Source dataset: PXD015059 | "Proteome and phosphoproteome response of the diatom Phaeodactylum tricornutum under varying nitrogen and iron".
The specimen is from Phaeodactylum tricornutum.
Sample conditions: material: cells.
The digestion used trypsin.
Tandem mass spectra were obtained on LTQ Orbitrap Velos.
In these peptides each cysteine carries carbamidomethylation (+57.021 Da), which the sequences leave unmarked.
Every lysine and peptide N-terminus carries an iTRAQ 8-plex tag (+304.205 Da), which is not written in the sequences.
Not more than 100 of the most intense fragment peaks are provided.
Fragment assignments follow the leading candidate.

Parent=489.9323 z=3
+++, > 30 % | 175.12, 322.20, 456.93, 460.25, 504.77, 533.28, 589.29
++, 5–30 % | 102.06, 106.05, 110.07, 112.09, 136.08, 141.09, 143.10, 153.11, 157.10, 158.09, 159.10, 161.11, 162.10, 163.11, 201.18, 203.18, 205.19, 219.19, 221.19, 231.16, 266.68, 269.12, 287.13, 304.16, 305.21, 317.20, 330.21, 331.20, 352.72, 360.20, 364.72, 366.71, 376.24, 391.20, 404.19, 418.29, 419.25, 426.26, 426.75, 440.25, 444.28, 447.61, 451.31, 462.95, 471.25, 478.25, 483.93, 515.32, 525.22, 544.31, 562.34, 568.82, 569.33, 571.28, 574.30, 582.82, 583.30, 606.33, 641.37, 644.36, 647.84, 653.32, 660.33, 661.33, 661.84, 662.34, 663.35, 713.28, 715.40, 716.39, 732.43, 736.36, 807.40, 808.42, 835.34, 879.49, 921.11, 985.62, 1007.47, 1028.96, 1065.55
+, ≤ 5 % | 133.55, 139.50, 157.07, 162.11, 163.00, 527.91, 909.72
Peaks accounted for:
- 175.12: y1 +R
- 304.16: y2 +E
- 460.25: y4 +GV
- 589.29: y5 +E
- 736.36: y6 +F
- 807.40: y7 +A
- 1007.47: y9 +AQ(+0.98)
- 231.16: b1^2 +R
- 266.68: b2^2 +A
- 331.20: b3^2 +Q(+0.98)
- 732.43: b4 +A
- 366.71: b4^2
- 879.49: b5 +F
- 440.25: b5^2
- 504.77: b6^2 +E
- 1065.55: b7 +G
- 533.28: b7^2
- 582.82: b8^2 +V
- 158.09: y1-NH3
- 287.13: y2-NH3
- 571.28: y5-H2O
- 515.32: b2-NH3
- 644.36: b3-NH3
- 715.40: b4-NH3
- 574.30: b8-NH3^2
- 483.93: prec-H2O^3
- 102.06: E immonium
- 112.09: R-NH3 immonium
- 305.21: cleaved tag
Best match: RAQ(+0.98)AFEGVER, 98%
Modified residues: deamidation on Q3
Elemental formula: C56[13C]7H102N19[15N]O20
Calculated monoisotopic mass: 1466.7784 Da
Explained intensity: 48%
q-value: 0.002
Protein's organism: Phaeodactylum tricornutum
Neutral mass: 1466.775 Da
Residues whose order the peaks leave open: none